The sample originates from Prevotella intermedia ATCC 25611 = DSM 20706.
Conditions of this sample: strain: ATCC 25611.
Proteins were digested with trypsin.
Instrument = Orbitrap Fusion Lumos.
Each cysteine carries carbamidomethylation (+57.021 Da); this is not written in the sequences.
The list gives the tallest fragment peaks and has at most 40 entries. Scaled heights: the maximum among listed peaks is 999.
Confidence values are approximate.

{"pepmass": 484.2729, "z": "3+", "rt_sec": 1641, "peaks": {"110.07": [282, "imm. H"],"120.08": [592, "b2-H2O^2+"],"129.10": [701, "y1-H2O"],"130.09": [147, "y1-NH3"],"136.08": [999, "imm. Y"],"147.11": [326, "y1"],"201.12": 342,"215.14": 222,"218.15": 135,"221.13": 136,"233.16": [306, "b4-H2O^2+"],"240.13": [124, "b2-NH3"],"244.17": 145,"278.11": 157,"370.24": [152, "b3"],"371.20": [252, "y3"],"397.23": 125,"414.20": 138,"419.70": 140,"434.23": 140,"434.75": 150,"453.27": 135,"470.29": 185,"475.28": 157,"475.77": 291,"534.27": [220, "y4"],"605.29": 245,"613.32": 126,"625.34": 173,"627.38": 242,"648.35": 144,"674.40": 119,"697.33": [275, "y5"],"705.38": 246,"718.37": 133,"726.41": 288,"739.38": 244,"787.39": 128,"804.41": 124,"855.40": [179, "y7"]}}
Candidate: KQLLLGTYYSHK
Confidence: secure, 99%
Calculated monoisotopic mass: 1449.7980 Da
Share of listed intensity explained: 49%
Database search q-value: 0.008
Order not fixed by the main ion series: K1-L3, G6-T7, S10-H11